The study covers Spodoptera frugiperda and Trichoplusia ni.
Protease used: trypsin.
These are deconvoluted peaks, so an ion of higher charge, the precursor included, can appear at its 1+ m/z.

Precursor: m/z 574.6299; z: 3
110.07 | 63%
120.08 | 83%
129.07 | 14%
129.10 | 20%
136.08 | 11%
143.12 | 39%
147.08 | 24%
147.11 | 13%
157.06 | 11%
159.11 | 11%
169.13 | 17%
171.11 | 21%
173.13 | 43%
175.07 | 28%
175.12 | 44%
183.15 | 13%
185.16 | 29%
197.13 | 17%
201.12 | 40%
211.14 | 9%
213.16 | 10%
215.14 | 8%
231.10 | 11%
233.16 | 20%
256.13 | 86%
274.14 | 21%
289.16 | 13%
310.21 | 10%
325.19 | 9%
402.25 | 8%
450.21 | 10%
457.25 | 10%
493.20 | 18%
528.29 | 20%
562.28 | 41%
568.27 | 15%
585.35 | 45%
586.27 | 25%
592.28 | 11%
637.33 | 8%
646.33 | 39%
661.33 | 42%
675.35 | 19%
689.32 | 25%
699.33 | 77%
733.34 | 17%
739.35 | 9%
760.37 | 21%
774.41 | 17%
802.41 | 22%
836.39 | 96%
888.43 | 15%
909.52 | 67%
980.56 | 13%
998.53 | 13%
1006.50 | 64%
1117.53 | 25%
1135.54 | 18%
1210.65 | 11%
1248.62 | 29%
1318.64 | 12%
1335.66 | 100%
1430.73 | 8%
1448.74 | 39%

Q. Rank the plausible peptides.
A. SSVISLEGLHHC[Carbamidomethyl]LNR
Probability correct: 99%

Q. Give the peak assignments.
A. 110.07 imm H, 143.12 internal GL-CO, 147.08 a2, 157.06 b2-H2O, 171.11 internal GL, 173.13 internal IS-CO, 175.07 b2, 175.12 y1, 185.16 internal VI-CO, 201.12 internal IS, 213.16 internal VI, 256.13 b3-H2O, 274.14 b3, 289.16 y2, 562.28 y4, 774.41 y13 2+, 836.39 y6, 1006.50 y8, 1117.53 y9-H2O, 1135.54 y9, 1248.62 y10, 1318.64 y11-NH3, 1335.66 y11, 1430.73 y12-H2O, 1448.74 y12